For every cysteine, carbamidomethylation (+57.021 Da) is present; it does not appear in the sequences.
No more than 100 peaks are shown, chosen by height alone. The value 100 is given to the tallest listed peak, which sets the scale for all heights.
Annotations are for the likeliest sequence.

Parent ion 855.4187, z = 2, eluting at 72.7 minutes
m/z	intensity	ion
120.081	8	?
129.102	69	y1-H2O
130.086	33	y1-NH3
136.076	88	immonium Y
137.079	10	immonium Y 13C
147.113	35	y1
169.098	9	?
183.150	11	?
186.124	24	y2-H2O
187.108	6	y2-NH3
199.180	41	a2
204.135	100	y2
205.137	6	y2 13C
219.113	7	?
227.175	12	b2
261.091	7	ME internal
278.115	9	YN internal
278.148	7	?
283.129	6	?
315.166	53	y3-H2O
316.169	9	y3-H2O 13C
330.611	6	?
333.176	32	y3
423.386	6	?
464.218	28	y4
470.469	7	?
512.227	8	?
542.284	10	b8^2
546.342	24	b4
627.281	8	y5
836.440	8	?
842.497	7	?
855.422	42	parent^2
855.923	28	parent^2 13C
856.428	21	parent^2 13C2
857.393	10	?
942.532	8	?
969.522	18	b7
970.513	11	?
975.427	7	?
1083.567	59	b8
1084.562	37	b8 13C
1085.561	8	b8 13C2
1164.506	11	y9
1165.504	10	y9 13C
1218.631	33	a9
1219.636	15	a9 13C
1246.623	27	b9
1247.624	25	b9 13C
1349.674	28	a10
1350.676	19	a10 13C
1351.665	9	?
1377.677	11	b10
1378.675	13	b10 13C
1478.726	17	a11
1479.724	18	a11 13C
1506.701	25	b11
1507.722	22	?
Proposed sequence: LIYRPYYNYMEGK (almost certain, 99%)
Elemental formula: C81H116N18O21S; Precursor error: -3.2 ppm; Matched intensity: 87%; Cleavages seen: 8 of 12; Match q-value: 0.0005

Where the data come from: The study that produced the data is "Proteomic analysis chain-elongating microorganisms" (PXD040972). Digestion was done with trypsin. Instrument = Q Exactive; fragmentation = HCD.